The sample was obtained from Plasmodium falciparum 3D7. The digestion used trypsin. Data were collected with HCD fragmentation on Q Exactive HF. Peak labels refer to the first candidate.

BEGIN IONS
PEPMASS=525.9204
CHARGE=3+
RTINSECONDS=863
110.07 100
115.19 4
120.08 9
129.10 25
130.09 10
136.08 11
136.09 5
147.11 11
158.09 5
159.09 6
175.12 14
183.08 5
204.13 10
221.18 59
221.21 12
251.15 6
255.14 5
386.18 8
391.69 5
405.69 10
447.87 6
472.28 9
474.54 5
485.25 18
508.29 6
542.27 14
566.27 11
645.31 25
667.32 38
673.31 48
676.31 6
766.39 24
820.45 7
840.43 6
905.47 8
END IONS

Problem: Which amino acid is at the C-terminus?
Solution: R (arginine).

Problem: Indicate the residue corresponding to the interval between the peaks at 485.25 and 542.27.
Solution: Gap: 57.02 | Match: glycine (G) | Residue mass: 57.02

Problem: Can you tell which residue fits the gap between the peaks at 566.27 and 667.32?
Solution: With a residue mass of 101.05, threonine (T) matches the gap of 101.05.

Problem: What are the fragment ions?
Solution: 175.12 (y1), 566.27 (y4), 667.32 (y5), 766.39 (y6), 485.25 (b4), 542.27 (b5), 673.31 (b6), 405.69 (b7^2+), 158.09 (y1-17), 386.18 (y3-17), 645.31 (a6), 110.07 (imm H), 136.08 (imm Y)

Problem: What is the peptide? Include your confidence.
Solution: RVNDGMHVTYNNR (confident)

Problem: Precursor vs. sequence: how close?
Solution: The m/z calculates to 525.9197, so the error is +1.4 ppm.

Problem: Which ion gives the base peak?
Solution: The peak at m/z 110.07 belongs to imm H, i.e. the immonium ion of histidine.

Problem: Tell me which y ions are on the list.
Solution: y1, y4, y5 and y6.